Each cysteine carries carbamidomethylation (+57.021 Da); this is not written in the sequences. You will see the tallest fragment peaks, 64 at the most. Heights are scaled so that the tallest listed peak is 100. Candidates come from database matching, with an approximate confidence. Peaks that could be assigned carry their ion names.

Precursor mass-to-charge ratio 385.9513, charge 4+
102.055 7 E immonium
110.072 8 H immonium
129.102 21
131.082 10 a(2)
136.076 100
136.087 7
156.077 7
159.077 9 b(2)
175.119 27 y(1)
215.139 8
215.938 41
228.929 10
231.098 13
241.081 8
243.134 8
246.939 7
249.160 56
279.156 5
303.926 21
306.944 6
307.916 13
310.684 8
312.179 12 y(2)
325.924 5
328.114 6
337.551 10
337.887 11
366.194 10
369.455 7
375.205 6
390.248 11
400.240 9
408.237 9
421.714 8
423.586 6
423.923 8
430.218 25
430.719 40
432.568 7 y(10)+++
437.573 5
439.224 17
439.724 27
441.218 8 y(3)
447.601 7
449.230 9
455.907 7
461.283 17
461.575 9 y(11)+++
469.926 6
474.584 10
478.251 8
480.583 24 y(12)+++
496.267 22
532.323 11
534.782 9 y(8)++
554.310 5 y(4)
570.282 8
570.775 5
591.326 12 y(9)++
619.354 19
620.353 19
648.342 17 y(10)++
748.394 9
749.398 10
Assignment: TGSNLDRDKLEHR (high)
Modifications: none
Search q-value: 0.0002
Protein match: Caspase-9 (Casp9, Q8C3Q9)
Residues the ladder does not order: D6-K9

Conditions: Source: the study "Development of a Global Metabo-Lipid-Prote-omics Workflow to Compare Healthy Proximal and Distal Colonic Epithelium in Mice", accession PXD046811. This one is from Mus musculus. Conditions of this sample: genotype: wild type; health: healthy. Proteins were proteolysed with trypsin. MS/MS on Q Exactive HF-X, fragmentation by HCD.